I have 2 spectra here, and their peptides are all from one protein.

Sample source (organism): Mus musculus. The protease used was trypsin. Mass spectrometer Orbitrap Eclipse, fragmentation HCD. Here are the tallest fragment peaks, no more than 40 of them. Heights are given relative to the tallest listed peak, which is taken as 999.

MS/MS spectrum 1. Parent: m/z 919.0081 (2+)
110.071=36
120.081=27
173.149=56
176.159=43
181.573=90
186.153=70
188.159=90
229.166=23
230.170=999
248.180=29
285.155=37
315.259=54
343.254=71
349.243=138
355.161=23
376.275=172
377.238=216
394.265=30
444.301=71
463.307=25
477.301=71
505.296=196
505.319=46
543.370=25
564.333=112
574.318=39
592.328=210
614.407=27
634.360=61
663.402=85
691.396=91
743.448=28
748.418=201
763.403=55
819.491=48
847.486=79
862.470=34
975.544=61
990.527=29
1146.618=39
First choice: [+229.1629]-FQSVGVQVEEEK[+229.1629], probability 99%
Fragment ions: y1 +K[+229.1629] at 376.275, y2 +E at 505.319, y3 +E at 634.360, y4 +E at 763.403, y5 +V at 862.470, y6 +Q at 990.527, y8 +GV at 1146.618, b1 +[+229.1629]-F at 377.238, b2 +Q at 505.296, b3 +S at 592.328, b4 +V at 691.396, b5 +G at 748.418, b6 +V at 847.486, b7 +Q at 975.544, b3-H2O at 574.318, a1 at 349.243, a2 at 477.301, a3 at 564.333, a4 at 663.402, a6 at 819.491, internal GVQ at 285.155, F immonium at 120.081, tag ion at 230.170

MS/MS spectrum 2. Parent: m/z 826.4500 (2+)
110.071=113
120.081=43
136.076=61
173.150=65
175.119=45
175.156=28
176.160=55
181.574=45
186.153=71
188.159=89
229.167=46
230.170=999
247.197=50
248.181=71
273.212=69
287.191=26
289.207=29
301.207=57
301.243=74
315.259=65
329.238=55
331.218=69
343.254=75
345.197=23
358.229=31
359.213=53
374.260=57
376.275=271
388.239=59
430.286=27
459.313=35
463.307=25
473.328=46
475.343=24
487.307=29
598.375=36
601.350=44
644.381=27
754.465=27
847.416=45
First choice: [+229.1629]-ASVNMDQAMVK[+229.1629], probability 99%
Fragment ions: y1 +K[+229.1629] at 376.275, y2 +V at 475.343, b1 +[+229.1629]-A at 301.207, b2 +S at 388.239, b3 +V at 487.307, b4 +N at 601.350, b6 +MD at 847.416, a1 at 273.212, a3 at 459.313, tag ion at 230.170

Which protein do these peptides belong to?
Disks large-associated protein 1 (Dlgap1, Q9D415).

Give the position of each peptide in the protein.
ASVNMDQAMVK (301-311), FQSVGVQVEEEK (689-700).

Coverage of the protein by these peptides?
Coverage = 23/992 residues = 2%.